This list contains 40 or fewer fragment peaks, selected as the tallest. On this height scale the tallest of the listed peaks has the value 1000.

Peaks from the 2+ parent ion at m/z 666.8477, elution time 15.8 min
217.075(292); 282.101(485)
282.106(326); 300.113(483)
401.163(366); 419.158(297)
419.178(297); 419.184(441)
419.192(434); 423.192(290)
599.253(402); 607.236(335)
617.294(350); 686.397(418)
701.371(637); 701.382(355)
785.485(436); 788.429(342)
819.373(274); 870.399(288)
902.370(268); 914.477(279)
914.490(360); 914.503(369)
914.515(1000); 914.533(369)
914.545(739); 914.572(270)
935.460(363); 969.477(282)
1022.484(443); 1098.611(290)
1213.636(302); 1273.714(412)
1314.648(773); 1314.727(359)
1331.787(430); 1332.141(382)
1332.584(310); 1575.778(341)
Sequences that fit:
  KTITLEVEPSDT | 0.90
Modified residues: none; Elemental formula: C57H97N13O23; Share of listed intensity explained: 21%; Backbone bonds with an ion: 5 of 11; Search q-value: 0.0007
Assignments: y2-H2O+ at 217.075, y4-H2O+ at 401.163, y4+ at 419.178, b6+ at 686.397, b7+ at 785.485, b8+ at 914.515, b10+ at 1098.611, b11+ at 1213.636

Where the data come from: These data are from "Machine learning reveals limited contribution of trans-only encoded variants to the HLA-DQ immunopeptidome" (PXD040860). The sample was prepared from Homo sapiens. The sample: run type: fraction series; strain: IHW09031; material: HLA-homozygous B lymphoblastoid cells; medium: RPMI with 15% fetal bovine serum and sodium pyruvate; extract: HLA-DQ-bound peptides (SPVL3 antibody affinity eluate); fraction: RP-HPLC fraction 19. No protease step here; the peptides were measured undigested. Instrument of acquisition: TripleTOF 5600.